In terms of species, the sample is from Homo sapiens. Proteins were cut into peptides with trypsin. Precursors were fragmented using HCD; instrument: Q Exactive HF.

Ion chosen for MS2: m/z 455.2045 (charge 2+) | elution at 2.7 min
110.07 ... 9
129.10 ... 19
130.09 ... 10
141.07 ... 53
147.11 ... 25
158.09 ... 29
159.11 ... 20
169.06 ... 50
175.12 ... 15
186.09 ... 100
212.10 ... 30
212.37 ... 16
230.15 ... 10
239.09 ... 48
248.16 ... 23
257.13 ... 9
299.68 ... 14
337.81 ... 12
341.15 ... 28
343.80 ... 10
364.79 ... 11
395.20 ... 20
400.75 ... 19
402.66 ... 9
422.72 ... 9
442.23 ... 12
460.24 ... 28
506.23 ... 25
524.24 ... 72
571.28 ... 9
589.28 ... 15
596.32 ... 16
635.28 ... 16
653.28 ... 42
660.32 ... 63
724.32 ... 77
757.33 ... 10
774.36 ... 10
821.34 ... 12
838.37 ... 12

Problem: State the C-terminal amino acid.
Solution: That is lysine (K).

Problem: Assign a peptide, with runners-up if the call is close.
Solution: {"ANAEEM[+15.9949]TK": "99%"}

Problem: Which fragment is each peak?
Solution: y1-H2O at 129.10; y1-NH3 at 130.09; y1 at 147.11; a2 at 158.09; b2-NH3 at 169.06; b2 at 186.09; y2-H2O at 230.15; y2 at 248.16; b3 at 257.13; y3 at 395.20; y4-CH4SO at 460.24; y4-H2O at 506.23; y4 at 524.24; y5-CH4SO at 589.28; y5-H2O at 635.28; y5 at 653.28; y6-CH4SO at 660.32; y6 at 724.32; y7-CH4SO at 774.36; y7-NH3 at 821.34; y7 at 838.37